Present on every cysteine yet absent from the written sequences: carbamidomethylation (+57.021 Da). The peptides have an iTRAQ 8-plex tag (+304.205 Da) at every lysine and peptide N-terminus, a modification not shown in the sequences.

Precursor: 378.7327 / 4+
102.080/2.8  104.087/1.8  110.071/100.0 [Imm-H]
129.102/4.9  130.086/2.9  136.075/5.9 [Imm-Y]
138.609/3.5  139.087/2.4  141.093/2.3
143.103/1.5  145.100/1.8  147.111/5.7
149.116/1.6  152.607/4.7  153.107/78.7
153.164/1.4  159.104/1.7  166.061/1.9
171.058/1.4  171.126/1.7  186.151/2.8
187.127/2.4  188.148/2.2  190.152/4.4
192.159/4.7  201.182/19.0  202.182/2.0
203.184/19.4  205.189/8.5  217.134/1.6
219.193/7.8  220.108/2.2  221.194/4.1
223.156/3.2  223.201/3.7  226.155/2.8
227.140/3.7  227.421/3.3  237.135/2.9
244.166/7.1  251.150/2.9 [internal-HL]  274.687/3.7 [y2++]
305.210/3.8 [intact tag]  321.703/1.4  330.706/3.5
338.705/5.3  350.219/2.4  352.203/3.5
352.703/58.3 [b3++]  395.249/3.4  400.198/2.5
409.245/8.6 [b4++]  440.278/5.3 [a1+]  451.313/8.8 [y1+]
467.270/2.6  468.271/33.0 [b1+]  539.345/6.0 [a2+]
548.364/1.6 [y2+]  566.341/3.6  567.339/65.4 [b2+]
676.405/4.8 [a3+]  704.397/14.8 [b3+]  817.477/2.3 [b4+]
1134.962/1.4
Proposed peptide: YVHLFPK (high, 98%)
Modifications: only the fixed ones | Chemical formula: C60[13C]14H114N16[15N]2O15 | Share of listed intensity explained: 56% | Cleavages seen: 6 of 6 | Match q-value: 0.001 | Source protein: U5 small nuclear ribonucleoprotein 200 kDa helicase (SNRNP200, A0A452FFG2) | Location: 1177-1183 | Organism: Capra hircus | Observed mass: 1510.902 Da | Residues the ladder does not order: none

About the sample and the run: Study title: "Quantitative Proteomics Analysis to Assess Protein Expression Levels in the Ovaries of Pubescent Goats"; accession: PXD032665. Species of origin: Capra hircus. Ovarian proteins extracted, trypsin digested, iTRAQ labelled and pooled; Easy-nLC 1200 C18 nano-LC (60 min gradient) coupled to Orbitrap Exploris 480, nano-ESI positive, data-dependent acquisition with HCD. Sample details: strain: Anhui white goat; material: ovary; itraq mix: prepubertal and pubertal ovaries. Proteins were proteolysed with trypsin.